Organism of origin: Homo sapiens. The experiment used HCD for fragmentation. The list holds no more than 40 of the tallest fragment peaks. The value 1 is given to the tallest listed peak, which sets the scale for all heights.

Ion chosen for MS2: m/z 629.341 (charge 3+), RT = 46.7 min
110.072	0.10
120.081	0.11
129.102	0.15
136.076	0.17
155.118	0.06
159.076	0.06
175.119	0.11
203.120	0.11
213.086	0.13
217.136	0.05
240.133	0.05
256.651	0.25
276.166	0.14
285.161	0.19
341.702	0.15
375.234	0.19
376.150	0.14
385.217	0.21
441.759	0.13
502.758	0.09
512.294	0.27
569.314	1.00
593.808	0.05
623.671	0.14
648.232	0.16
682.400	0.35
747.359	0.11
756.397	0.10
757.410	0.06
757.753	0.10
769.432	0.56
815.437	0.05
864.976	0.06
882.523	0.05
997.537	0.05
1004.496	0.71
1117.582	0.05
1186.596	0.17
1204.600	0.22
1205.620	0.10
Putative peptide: ASVTRISSSDLSLGHVTR (very strong)
PTMs: none | Elemental formula: C78H136N26O28 | Calculated mass: 1885.0017 Da | Bond coverage: 10 of 17 | Protein match: Sedoheptulokinase (SHPK, Q9UHJ6) | Protein positions: 383-400 | Taxon: Homo sapiens | Measured neutral mass: 1885.001 Da
Fragment matches:
- 110.072: immonium H
- 159.076: b2
- 175.119: y1
- 240.133: b3-H2O
- 256.651: y4^2+
- 276.166: y2
- 285.161: y5^2+
- 341.702: y6^2+
- 375.234: y3
- 385.217: y7^2+
- 441.759: y8^2+
- 502.758: b10^2+
- 512.294: y4
- 569.314: y5
- 593.808: b12-H2O^2+
- 623.671: parent-NH3^3+
- 682.400: y6
- 756.397: b15^2+
- 769.432: y7
- 882.523: y8
- 997.537: y9
- 1004.496: b10
- 1117.582: b11
- 1186.596: b12-H2O
- 1204.600: b12